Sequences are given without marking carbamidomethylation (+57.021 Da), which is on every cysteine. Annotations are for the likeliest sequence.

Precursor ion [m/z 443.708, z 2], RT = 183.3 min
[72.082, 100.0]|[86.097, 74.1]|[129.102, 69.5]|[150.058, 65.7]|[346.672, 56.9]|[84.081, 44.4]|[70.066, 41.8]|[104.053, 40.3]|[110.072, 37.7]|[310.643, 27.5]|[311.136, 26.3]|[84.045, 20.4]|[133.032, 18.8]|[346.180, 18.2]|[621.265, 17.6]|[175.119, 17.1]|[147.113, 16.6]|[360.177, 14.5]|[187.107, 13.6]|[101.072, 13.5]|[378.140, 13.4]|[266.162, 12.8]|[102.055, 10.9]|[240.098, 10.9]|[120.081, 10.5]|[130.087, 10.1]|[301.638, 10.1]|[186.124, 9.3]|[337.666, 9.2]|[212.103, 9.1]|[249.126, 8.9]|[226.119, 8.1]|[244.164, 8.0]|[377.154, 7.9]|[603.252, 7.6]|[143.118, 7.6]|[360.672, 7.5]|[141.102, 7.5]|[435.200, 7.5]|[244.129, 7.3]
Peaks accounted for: y1 = 150.058, y2 = 249.126, b2-H2O = 240.098, b3-H2O = 377.154, b3-NH3 = 378.140, b5-NH3 = 621.265, b5-H2O 2+ = 310.643, b5-NH3 2+ = 311.136, b6-H2O 2+ = 360.177, b6-NH3 2+ = 360.672, a1 = 101.072, prec-NH3 2+ = 435.200, KD internal = 244.129, HK internal = 266.162, immonium V = 72.082, immonium E-H2O = 84.045, immonium K-NH3 = 84.081, immonium E = 102.055, immonium M = 104.053, immonium H = 110.072
First choice: QEHKDVM (0.90)
PTMs: none | Calculated monoisotopic mass: 885.4015 Da | Explained intensity: 54% | Cleavages seen: 2 of 6 | Protein match: Glial fibrillary acidic protein (GFAP, A0ABI7WV05) | Residues: 466-472 | Neutral mass: 885.401 Da | Residues the ladder does not order: Q1-D5

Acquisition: Source organism: Felis catus. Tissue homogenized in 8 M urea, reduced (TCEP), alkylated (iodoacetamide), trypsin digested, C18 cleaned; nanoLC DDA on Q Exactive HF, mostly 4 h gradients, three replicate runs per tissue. Recorded for this sample: material: brain tissue; health: healthy. The protease here was trypsin. The fragmentation method was HCD, and the measurements were made on Q Exactive HF.